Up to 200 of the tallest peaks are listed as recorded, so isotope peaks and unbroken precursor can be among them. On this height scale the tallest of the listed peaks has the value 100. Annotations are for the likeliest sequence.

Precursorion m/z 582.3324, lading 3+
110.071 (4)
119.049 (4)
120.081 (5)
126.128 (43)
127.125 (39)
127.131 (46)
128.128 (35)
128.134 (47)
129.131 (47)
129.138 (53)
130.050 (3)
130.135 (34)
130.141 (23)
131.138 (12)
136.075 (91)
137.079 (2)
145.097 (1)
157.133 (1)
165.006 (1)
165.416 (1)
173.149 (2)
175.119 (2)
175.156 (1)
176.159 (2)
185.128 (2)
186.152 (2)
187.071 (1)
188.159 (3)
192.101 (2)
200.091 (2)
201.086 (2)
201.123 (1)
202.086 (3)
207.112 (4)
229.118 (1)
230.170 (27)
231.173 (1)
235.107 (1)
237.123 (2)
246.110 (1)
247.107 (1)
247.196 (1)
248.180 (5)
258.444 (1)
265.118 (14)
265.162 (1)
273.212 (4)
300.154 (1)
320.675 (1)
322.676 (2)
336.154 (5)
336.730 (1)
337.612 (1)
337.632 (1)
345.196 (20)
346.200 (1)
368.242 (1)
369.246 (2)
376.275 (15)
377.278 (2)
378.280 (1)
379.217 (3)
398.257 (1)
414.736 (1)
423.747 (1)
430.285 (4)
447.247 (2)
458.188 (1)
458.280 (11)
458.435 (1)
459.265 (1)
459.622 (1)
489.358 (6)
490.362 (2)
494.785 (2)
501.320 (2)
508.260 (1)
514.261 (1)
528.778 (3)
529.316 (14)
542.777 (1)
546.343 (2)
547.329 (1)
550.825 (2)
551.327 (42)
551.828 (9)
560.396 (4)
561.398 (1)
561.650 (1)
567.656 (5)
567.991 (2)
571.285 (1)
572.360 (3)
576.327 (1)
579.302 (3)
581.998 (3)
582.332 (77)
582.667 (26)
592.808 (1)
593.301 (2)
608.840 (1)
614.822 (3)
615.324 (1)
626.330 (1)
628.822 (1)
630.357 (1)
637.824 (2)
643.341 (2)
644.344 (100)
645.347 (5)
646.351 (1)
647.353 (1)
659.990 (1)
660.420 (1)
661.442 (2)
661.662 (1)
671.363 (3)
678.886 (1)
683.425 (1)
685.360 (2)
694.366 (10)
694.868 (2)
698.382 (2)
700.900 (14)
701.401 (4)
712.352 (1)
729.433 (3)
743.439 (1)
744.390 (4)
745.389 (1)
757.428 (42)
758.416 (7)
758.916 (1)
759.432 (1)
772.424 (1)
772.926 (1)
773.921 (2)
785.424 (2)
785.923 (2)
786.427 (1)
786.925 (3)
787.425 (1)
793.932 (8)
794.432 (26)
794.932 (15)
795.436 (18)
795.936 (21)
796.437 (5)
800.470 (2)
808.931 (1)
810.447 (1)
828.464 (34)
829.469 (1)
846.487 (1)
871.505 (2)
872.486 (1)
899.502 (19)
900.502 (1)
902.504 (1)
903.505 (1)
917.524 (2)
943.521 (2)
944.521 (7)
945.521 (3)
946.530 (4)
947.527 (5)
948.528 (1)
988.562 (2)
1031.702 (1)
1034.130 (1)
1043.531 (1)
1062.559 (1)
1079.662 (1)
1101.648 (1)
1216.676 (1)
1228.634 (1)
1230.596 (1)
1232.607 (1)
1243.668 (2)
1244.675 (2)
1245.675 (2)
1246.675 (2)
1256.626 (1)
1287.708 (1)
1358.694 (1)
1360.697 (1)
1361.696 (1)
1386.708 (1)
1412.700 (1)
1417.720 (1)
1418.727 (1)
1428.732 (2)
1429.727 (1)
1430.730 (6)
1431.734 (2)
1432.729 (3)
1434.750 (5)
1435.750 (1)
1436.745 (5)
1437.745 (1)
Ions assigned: none made
Shortlist: no reliable match
Observed mass: 1743.975 Da

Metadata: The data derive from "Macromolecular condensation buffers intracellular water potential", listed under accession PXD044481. The sample originates from Mus musculus. Sample details: material: primary lung fibroblasts; tmt channels: control, hypoosmotic, hyperosmotic, low temperature, high temperature (duplicates) mixed in one run. Peptides were produced with trypsin as the protease. Instrument and fragmentation method: Q Exactive, HCD.